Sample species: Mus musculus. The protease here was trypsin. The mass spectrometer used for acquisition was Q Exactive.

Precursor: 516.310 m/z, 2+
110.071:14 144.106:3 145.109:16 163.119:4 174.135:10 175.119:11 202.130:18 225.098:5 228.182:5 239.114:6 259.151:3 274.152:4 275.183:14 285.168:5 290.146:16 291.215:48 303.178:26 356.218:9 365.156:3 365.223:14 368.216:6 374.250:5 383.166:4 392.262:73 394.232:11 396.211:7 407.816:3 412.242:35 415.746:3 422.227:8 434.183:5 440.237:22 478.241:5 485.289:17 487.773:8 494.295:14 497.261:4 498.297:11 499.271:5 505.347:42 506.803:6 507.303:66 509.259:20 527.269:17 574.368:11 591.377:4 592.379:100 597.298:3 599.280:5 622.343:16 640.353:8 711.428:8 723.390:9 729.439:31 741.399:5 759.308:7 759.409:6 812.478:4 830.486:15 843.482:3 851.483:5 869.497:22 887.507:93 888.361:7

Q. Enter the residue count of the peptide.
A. 7 residues in total.

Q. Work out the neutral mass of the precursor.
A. Using (m/z − 1.00728) × 2, the mass is 1030.605 Da.

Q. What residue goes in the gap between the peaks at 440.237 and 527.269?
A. Taking the difference yields 87.032, in agreement with serine (S), residue mass 87.032.

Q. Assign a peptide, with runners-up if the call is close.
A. {"(itraq4)-GTHSLTK(itraq4)": 0.99}

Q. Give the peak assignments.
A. 110.07 imm(H); 145.11 tag ion; 174.14 a1; 202.13 b1; 225.10 internal HS; 239.11 internal TH; 275.18 a2; 285.17 b2-H2O; 291.22 y1; 303.18 b2; 356.22 y5-H2O++; 365.22 y5++; 374.25 y2-H2O; 392.26 y2; 412.24 a3; 415.75 y6++; 422.23 b3-H2O; 440.24 b3; 499.27 a4; 505.35 y3; 507.30 p-H2O++; 509.26 b4-H2O; 527.27 b4; 574.37 y4-H2O; 592.38 y4; 622.34 b5-H2O; 640.35 b5; 711.43 y5-H2O; 723.39 b6-H2O; 729.44 y5; 741.40 b6; 812.48 y6-H2O; 830.49 y6